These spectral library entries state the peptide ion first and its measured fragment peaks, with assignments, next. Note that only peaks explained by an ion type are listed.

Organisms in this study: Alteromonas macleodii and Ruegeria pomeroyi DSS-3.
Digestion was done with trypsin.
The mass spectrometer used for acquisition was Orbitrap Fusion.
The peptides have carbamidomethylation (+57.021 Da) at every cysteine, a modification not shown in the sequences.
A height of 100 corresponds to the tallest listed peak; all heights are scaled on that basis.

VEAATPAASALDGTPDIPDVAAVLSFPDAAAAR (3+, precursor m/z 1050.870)
175.119 9 y1
213.087 63 int PD
229.118 10 b2
240.134 7 int PAA
242.150 7 int VAA
284.124 9 int PDA
300.155 13 b3
312.155 39 int PDV
326.170 14 int PDI
355.159 12 int PDAA
383.192 38 int PDVA
454.230 45 b5-18
459.268 48 y5
472.241 16 b5
553.298 14 int PDVAAV
671.347 81 y7
711.363 9 b8
818.415 63 y8
869.432 8 b10
905.447 100 y9
982.525 7 b11
1018.530 81 y10
1117.597 31 y11
1188.637 24 y12
1237.611 13 b14-18
1255.614 17 b14
1259.670 22 y13
1562.762 15 b17-18
1570.820 29 y16
1580.777 21 b17
Est. probability: 0.99

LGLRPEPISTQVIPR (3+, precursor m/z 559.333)
171.113 12 b2
175.119 46 y1
230.113 16 int TQ
255.145 41 y2-17
272.171 66 y2
382.226 67 b7^2
385.255 53 y3
440.298 23 b4
484.324 97 y4
595.357 23 y5-17
612.382 55 y5
638.398 16 a6
666.392 95 b6
713.429 34 y6
763.445 30 b7
782.452 12 y7-18
800.455 100 y7
848.534 41 a8
876.529 38 b8
945.550 17 b9-18
963.561 15 b9
Est. probability: 0.99

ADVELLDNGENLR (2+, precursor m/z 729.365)
159.076 21 a2
175.119 27 y1
187.071 22 b2
187.107 12 int DV-28
201.123 11 int VE-28
215.102 8 int DV
215.139 13 int EL-28
229.118 37 int VE
243.133 11 int EL
258.145 12 a3
286.139 43 b3
342.203 14 int VEL
344.144 14 int DVE
387.185 11 a4
402.246 16 y3
415.182 34 b4
500.272 9 a5
528.268 16 b5
588.309 26 y5
685.329 9 y6-17
702.352 64 y6
800.353 9 y7-17
817.379 100 y7
913.444 9 y8-17
930.462 100 y8
1043.547 57 y9
1155.572 8 y10-17
1172.590 27 y10
Est. probability: 0.99

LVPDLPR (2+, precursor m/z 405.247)
158.092 12 y1-17
175.119 40 y1
185.091 13 int PD-28
185.165 80 a2
197.129 5 int VP
213.087 26 int PD
213.159 15 b2
255.145 26 y2-17
272.171 26 y2
299.171 75 y5^2
326.172 8 int PDL
385.255 100 y3
500.283 76 y4
597.335 98 y5
Est. probability: 0.99